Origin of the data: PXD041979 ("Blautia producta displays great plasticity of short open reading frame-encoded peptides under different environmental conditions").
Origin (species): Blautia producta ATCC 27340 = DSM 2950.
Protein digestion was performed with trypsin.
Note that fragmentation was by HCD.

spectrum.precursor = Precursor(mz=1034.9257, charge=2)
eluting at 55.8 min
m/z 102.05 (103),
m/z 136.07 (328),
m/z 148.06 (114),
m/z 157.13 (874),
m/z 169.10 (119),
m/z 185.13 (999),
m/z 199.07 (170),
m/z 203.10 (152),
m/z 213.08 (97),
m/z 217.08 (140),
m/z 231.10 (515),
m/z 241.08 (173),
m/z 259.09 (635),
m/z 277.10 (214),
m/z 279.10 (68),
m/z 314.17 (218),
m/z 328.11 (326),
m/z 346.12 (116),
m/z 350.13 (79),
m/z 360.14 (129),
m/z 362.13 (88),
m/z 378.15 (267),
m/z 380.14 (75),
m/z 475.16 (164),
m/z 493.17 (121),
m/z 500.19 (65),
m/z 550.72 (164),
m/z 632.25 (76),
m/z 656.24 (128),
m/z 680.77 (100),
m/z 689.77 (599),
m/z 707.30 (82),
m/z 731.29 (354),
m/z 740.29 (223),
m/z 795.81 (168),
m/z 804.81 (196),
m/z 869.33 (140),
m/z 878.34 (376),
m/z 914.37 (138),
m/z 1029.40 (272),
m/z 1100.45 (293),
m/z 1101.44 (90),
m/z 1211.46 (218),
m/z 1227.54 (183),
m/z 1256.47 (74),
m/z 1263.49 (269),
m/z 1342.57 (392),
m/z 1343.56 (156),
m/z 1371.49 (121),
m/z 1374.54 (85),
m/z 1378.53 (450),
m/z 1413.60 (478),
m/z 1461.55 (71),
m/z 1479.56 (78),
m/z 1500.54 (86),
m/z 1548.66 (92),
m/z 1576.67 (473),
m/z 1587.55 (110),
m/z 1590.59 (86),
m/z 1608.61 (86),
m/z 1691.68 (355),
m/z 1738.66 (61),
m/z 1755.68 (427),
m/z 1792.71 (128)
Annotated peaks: 148.06 [y1 +E], 277.10 [y2 +E], 378.15 [y3 +T], 493.17 [y4 +D], 656.24 [y5 +Y], 1256.47 [y10], 1371.49 [y11 +D], 1500.54 [y12 +E], 1587.55 [y13 +S], 1755.68 [y15 +PA], 878.34 [y15(2+)], 185.13 [b2 +AL], 314.17 [b3 +E], 1227.54 [b11], 1342.57 [b12 +D], 1413.60 [b13 +A], 707.30 [b13(2+)], 1576.67 [b14 +Y], 1691.68 [b15 +D], 1792.71 [b16 +T], 259.09 [y2-18], 360.14 [y3-18], 475.16 [y4-18], 1738.66 [y15-17], 869.33 [y15-18(2+)], 157.13 [a2], 1548.66 [a14], 169.10 [PA internal], 199.07 [SE-18 internal], 203.10 [TE-28 internal], 213.08 [TE-18 internal], 217.08 [SE internal], 231.10 [TE internal], 279.10 [YD internal], 328.11 [DTE-18 internal], 346.12 [DTE internal], 350.13 [DAY internal], 362.13 [YDT-18 internal], 380.14 [YDT internal], 500.19 [PASED internal], 102.05 [immonium E], 136.07 [immonium Y]
Putative peptide: ALEPASEDREEDAYDTEE (confidence 99%)
Modifications: none
Elemental formula: C84H125N21O40
Error: -1.2 ppm
Explained intensity: 69%
Bonds covered: 13 of 17
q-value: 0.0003
Organism: Blautia producta